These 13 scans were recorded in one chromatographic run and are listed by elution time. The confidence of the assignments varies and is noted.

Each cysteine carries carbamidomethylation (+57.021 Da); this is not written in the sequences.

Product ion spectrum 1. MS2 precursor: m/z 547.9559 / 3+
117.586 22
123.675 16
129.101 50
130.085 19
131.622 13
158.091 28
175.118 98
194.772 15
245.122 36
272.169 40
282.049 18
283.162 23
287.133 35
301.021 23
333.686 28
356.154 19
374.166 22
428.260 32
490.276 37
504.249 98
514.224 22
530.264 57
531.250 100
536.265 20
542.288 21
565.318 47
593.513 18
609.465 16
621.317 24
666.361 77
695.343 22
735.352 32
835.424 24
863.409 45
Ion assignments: none made
Call: no peptide assigned
Observed mass: 1640.846 Da

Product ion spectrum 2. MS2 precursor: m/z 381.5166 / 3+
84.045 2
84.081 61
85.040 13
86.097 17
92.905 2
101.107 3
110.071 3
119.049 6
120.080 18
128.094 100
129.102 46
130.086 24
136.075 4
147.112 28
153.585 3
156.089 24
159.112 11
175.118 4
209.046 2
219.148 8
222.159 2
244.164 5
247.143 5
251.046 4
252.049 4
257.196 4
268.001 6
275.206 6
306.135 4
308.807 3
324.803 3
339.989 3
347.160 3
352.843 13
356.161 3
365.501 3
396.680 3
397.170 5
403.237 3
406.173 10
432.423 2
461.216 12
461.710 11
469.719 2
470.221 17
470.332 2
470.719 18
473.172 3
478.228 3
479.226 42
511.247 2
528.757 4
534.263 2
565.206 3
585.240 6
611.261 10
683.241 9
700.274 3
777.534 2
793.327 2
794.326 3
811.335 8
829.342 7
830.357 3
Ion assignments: none made
Call: unknown
Observed mass: 1141.528 Da

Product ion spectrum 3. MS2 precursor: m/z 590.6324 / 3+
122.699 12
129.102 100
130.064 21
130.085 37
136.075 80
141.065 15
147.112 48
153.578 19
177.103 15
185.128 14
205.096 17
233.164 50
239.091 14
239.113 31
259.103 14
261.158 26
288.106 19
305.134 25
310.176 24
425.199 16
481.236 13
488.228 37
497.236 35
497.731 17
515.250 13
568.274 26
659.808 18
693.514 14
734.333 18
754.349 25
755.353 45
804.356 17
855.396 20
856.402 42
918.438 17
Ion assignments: none made
Call: no peptide assigned
Observed mass: 1768.875 Da

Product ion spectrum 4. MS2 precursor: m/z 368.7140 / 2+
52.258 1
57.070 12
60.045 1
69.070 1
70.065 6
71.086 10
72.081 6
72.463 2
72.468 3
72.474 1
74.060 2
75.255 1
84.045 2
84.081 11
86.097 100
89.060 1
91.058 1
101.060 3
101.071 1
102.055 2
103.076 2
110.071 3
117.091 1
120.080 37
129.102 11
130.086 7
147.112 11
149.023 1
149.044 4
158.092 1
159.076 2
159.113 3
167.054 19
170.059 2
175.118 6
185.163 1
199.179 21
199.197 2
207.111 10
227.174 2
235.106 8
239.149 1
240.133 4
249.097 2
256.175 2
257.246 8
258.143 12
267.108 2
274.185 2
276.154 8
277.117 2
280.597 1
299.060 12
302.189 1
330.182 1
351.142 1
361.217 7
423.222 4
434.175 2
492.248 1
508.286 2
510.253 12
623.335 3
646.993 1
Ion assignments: none made
Call: unidentified
Observed mass: 735.413 Da

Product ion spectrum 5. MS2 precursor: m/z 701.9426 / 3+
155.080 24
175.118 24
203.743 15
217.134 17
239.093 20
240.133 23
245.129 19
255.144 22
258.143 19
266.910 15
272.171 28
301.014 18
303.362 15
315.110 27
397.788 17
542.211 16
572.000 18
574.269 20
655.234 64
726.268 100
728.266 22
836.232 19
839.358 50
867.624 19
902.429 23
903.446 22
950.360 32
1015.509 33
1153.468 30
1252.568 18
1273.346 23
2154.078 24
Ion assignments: none made
Call: no peptide assigned
Observed mass: 2102.806 Da

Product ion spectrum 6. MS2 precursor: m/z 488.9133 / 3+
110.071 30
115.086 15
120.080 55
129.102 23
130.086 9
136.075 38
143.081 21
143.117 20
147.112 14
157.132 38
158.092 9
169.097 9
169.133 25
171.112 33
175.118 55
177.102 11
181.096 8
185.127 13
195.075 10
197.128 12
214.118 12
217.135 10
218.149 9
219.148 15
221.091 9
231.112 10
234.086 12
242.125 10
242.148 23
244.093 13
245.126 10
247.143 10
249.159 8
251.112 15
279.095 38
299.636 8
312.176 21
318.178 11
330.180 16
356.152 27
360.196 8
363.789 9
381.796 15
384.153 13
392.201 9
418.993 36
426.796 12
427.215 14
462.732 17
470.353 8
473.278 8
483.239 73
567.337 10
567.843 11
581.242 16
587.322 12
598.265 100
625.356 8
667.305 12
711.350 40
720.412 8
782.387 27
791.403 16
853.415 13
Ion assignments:
147.112: y1
218.149: y2
279.095: b2
791.403: b7
129.102: y1-H2O
130.086: y1-NH3
483.239: precursor-NH3³⁺
136.075: immonium Y
Call: YDIKDVGVDNAGAK
P(correct): 0.45
Could also be: none in contention
Observed mass: 1463.718 Da

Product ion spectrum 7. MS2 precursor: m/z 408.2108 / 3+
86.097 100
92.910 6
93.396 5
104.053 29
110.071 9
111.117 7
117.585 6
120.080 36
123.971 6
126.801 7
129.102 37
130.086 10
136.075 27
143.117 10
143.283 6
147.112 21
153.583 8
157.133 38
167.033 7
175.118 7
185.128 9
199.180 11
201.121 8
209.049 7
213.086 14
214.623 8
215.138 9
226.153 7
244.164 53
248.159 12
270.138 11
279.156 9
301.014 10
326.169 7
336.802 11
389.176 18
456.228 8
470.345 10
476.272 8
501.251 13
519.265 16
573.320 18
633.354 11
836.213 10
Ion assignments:
147.112: y1
248.159: y2
476.272: y4
573.320: y5
519.265: b5
129.102: y1-H2O
130.086: y1-NH3
501.251: b5-H2O
326.169: PDL internal
86.097: immonium L/I
104.053: immonium M
120.080: immonium F
Call: GRGFTMPDLTK
P(correct): 0.95
Could also be: none in contention
Monoisotopic mass: 1221.6176 Da
Matched intensity: 45%
Cleavages seen: 5 of 10
Observed mass: 1221.611 Da
Order not fixed by the main ion series: G1-T5, D8-L9

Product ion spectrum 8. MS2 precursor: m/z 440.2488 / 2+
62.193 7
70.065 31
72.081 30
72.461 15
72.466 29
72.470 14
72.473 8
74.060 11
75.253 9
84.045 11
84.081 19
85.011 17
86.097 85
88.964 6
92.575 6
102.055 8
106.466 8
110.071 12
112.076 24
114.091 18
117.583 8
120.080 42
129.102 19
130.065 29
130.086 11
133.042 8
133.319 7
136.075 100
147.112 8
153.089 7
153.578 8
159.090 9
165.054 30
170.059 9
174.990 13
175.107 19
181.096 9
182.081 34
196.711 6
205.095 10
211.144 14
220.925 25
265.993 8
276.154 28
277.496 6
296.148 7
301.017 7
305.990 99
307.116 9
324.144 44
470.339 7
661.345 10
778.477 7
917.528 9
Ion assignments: none made
Call: none found
Observed mass: 878.483 Da

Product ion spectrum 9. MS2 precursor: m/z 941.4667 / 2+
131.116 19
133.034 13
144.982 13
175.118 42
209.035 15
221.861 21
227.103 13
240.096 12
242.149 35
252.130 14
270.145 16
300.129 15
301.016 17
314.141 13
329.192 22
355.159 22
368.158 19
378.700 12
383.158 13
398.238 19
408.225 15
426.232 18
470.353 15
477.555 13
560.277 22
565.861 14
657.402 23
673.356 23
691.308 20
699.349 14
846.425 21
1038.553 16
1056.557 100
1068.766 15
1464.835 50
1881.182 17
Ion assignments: none made
Call: unidentified
Observed mass: 1880.919 Da

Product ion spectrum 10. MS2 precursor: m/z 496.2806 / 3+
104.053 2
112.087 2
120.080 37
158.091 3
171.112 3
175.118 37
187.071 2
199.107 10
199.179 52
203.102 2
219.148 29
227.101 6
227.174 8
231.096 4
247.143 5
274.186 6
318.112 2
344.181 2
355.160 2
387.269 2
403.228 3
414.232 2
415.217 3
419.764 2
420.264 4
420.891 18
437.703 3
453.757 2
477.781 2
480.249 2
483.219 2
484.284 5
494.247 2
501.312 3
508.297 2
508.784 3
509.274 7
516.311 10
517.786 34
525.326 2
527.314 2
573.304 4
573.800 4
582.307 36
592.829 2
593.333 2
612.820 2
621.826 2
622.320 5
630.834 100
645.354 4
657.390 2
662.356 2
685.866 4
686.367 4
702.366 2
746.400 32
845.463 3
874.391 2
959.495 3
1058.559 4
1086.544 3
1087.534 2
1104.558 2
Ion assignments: none made
Call: no reliable match
Observed mass: 1485.820 Da

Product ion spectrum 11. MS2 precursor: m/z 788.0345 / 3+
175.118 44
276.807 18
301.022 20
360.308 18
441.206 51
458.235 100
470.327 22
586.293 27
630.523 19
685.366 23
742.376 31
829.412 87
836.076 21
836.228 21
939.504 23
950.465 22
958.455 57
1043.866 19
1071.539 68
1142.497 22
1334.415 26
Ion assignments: none made
Call: unknown
Observed mass: 2361.082 Da

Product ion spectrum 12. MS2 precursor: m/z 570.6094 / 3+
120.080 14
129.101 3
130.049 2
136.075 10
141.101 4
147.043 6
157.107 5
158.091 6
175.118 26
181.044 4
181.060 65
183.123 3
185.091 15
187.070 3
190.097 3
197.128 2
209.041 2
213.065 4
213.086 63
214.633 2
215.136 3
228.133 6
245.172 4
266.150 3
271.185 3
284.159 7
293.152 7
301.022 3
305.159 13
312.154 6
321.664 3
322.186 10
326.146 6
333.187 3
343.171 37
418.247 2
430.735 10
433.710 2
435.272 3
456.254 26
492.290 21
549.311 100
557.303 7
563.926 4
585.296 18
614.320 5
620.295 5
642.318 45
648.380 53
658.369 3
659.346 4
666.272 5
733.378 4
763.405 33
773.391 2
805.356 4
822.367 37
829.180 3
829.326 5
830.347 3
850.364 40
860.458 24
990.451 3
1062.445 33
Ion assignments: none made
Call: not identified
Observed mass: 1708.806 Da

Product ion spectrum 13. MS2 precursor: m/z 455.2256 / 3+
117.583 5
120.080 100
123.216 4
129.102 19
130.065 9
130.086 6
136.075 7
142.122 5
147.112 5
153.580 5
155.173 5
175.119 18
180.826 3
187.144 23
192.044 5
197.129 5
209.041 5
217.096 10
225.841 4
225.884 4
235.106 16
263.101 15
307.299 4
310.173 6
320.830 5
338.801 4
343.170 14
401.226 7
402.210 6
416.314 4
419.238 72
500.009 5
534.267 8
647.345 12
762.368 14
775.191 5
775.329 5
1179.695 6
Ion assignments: none made
Call: no peptide assigned
Observed mass: 1362.655 Da

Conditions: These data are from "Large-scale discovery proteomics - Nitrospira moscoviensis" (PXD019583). The sample was obtained from Nitrospira moscoviensis. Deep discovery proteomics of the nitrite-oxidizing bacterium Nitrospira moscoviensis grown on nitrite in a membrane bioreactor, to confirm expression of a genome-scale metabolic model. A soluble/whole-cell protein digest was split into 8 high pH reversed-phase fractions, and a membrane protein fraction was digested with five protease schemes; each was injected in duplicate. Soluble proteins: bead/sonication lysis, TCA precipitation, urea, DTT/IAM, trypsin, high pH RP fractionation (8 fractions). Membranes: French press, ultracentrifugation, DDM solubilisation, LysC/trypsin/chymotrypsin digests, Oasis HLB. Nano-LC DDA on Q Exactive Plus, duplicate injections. The sample: run type: fraction series; strain: M-1; genome: NZ_CP011801.1; material: cells; medium: NOB mineral salts medium with nitrite; setting: membrane bioreactor, steady state; extract: soluble protein fraction, high pH reversed-phase fractionated; fraction: high pH fraction 5. Protein cleavage by trypsin.